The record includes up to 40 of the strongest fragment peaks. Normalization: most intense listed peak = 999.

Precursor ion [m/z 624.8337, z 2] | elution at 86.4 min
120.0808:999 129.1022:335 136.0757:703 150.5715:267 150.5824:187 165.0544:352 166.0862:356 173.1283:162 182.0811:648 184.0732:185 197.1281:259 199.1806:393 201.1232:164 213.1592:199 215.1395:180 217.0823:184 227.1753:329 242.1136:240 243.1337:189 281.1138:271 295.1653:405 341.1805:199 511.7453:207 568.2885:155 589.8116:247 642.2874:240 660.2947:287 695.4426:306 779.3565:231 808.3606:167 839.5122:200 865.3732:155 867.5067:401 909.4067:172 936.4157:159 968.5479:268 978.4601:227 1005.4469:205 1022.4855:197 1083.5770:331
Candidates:
#1 (ac)-AQVLRGTVTDF (prob. 99%)
Mods: acetylation on the N-terminus; Chemical formula: C55H89N15O18; Matched intensity: 29%; Cleavages seen: 5 of 10; Source protein: Annexin A5 (ANXA5, P08758); Organism: Homo sapiens; Residues whose order the peaks leave open: A1-Q2, L4-V8
Interpreted peaks:
- 120.08: imm. F
- 166.09: y1
- 242.11: b2
- 281.11: y2
- 341.18: b3
- 839.51: a8
- 867.51: b8
- 968.55: b9
- 1083.58: b10

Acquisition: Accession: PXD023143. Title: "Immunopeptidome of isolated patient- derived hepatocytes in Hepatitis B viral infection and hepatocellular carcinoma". Origin (species): Homo sapiens. The sample: extract: HLA-I bound peptides (immunoprecipitation). Prep note: protease digestion skipped. Instrument and fragmentation method: Orbitrap Fusion Lumos, HCD.